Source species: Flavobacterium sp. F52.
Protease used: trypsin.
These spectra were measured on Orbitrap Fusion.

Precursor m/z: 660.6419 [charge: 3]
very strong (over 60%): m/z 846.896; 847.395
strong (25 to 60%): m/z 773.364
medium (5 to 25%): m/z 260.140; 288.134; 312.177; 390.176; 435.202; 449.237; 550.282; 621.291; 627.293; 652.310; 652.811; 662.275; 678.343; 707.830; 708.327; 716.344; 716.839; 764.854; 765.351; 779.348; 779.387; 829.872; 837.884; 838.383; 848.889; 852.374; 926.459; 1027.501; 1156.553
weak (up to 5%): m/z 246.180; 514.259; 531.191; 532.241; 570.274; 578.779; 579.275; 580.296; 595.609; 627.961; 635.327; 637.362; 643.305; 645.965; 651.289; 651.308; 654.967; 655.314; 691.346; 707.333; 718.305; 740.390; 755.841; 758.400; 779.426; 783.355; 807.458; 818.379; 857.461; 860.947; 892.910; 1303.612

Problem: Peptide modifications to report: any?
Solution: None.

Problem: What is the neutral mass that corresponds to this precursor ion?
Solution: 1978.904 Da, found by subtracting 1.00728 from the m/z and multiplying the difference by 3.

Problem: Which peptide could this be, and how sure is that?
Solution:
- TWFNQFETFTQTHHR [very strong, 99%]

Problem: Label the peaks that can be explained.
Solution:
- 260.140: a2
- 288.134: b2
- 312.177: y2
- 390.176: int FNQ
- 435.202: b3
- 449.237: y3
- 514.259: y8++
- 550.282: y4
- 570.274: y9-NH3++
- 578.779: y9++
- 579.275: y9++ isotope
- 643.305: y10-H2O++
- 652.310: y10++
- 652.811: y10++ isotope
- 654.967: precursor-NH3+++
- 678.343: y5
- 707.333: y11-H2O++
- 707.830: y11-NH3++
- 708.327: y11-NH3++ isotope
- 716.344: y11++
- 716.839: y11++ isotope
- 764.854: y12-NH3++
- 773.364: y12++
- 779.387: y6
- 837.884: y13-H2O++
- 838.383: y13-NH3++
- 846.896: y13++
- 847.395: y13++ isotope
- 926.459: y7
- 1027.501: y8
- 1156.553: y9
- 1303.612: y10

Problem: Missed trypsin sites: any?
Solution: None present.

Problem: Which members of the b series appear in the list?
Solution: b2 and b3.

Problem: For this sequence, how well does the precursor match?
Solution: Since the calculated m/z is 660.6431, the error works out to -1.8 ppm.